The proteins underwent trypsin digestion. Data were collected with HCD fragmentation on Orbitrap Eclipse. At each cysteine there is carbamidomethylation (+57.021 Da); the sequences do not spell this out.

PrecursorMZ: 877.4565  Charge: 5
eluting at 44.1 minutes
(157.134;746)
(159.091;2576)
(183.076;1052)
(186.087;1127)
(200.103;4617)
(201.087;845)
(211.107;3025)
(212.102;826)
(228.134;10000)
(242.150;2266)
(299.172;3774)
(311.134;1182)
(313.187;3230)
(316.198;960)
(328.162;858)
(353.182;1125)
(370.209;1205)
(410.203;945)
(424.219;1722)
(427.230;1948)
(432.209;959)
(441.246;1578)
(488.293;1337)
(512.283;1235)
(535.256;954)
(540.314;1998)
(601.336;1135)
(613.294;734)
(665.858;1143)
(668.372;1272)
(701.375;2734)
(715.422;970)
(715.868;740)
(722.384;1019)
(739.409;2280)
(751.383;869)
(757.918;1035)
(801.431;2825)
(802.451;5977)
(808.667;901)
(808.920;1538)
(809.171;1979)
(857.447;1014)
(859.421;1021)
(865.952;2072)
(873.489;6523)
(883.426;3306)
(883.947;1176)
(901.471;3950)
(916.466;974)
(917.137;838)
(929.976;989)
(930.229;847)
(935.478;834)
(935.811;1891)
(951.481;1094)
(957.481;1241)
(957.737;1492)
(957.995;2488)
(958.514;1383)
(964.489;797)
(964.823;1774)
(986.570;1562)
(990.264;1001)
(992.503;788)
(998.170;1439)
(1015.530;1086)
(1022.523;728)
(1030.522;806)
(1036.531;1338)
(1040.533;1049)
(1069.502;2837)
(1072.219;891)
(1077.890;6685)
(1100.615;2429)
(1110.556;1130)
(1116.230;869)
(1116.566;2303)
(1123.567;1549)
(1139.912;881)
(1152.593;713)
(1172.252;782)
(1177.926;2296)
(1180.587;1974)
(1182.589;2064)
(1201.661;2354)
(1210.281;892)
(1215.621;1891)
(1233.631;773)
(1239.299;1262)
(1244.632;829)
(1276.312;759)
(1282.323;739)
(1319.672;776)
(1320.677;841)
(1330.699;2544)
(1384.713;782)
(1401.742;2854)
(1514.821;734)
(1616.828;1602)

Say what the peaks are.
m/z 228.134: b2
m/z 1077.890: y29+++
m/z 873.489: y8
m/z 802.451: y7
m/z 200.103: int QA
m/z 901.471: y17++
m/z 299.172: b3
m/z 313.187: int AQL
m/z 211.107: b2-NH3
m/z 1401.742: y13
m/z 801.431: y15++
m/z 701.375: y13++
m/z 1330.699: y12
m/z 1100.615: y10
m/z 1201.661: y11
m/z 1116.566: y30+++ isotope
m/z 1177.926: y32+++
m/z 739.409: b7
m/z 242.150: int QL
m/z 865.952: y16++
m/z 540.314: b5
m/z 1180.587: y22++
m/z 427.230: b4
m/z 1215.621: y33+++
m/z 441.246: int QAQL
m/z 986.570: y9
m/z 1123.567: y21++
m/z 488.293: y4
m/z 668.372: b6
m/z 1239.299: y34+++
m/z 370.209: int QLQ
m/z 665.858: y12++
m/z 601.336: y11++
m/z 186.087: int NA
m/z 1015.530: y19++
m/z 183.076: int AE-H2O
m/z 757.918: y14++
m/z 722.384: b7-NH3
m/z 857.447: y16-NH3++
m/z 715.422: y6
m/z 410.203: b4-NH3
m/z 1139.912: y31+++
m/z 1116.230: y30+++
m/z 328.162: int QAQ
m/z 201.087: int AE
m/z 1244.632: y23++
m/z 212.102: int PN
m/z 1384.713: y13-NH3
m/z 1319.672: y36+++
m/z 1514.821: y14
m/z 1152.593: b11

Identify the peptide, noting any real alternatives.
VQAQLQALNADPNYQKLKNSEDIAESLAETNLASNIRQGK
Posterior probability: 0.99
Alternative assignments: none close

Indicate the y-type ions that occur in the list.
y4, y6, y7, y8, y9, y10, y11, y12, y13, y14, y15, y16, y17, y19, y21, y22, y23, y29, y30, y31, y32, y33, y34 and y36.

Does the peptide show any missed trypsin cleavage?
3; cleavage was missed after K16, K18 and R37.

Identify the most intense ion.
The annotation at m/z 228.134 is b2, which stands for the first 2 residues (VQ), charge 1+.